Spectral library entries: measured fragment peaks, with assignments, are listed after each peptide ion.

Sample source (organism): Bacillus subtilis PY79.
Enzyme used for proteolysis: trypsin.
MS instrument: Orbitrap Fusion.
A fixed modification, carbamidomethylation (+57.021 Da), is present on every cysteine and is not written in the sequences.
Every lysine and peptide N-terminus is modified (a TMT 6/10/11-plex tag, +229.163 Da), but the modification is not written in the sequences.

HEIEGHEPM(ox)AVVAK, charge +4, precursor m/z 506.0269
102.055 <35> = imm E
110.072 <106> = imm H
120.081 <62>
136.076 <51>
143.118 <29>
167.093 <19>
175.120 <49>
176.160 <39>
181.098 <24>
230.171 <248> = whole tag
245.096 <125> = PM(ox) internal
248.182 <66>
259.268 <639>
288.139 <22>
288.204 <23>
316.134 <86> = PM(ox)A internal
324.132 <23> = EGH internal
343.256 <24>
356.129 <23>
359.214 <41>
367.231 <92> = b1
376.277 <512> = y1
377.240 <24>
442.279 <34>
447.315 <577> = y2
459.315 <52>
460.258 <19>
472.310 <26>
478.288 <47>
488.313 <43>
496.274 <166> = b2
523.313 <41>
523.348 <31>
524.350 <51>
546.384 <519> = y3
550.228 <30>
574.315 <28>
581.366 <75> = a3
609.359 <79> = b3
623.849 <37>
635.328 <43>
640.401 <26>
645.453 <30> = y4
652.396 <36>
692.375 <19>
738.402 <102> = b4
795.424 <161> = b5
835.442 <25>
852.470 <219>
904.489 <295> = a6
932.482 <415> = b6
1033.531 <155> = a7
1043.514 <36> = b7-H2O
1061.526 <948> = b7
1140.567 <49> = b8-H2O
1158.579 <999> = b8
1213.629 <29>
1241.616 <226> = b9-CH4SO
1284.656 <51>
1287.604 <41> = b9-H2O
1305.615 <675> = b9
1312.656 <36> = b10-CH4SO
1348.659 <55> = a10
1376.653 <128> = b10
Confidence: 0.99

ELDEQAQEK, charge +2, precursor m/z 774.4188
150.110 <27>
175.119 <61>
176.160 <46>
178.236 <21>
188.160 <40>
227.103 <25>
230.171 <280> = whole tag
244.093 <10>
248.182 <15>
259.268 <999>
304.163 <26>
313.246 <11>
317.259 <11>
331.220 <66> = a1
356.146 <11>
359.214 <129> = b1
376.278 <105> = y1
444.304 <29> = a2
472.299 <32> = b2
487.311 <11> = y2-H2O
505.321 <40> = y2
514.237 <28>
515.342 <10>
572.400 <28>
587.327 <183> = b3
616.354 <14> = y3-NH3
633.381 <29> = y3
658.321 <15>
659.323 <84>
688.376 <25> = a4
704.419 <51> = y4
716.372 <81> = b4
731.425 <19>
733.398 <31>
816.436 <37> = a5
832.478 <18> = y5
844.431 <110> = b5
915.469 <61> = b6
932.496 <20>
943.504 <11> = y6-H2O
961.524 <52> = y6
1043.532 <28> = b7
1076.548 <19> = y7
1144.576 <10> = a8
1172.573 <20> = b8
1189.633 <27> = y8
1190.581 <15>
1318.677 <11>
1372.698 <25>
1373.682 <23>
1389.711 <96>
Confidence: 0.99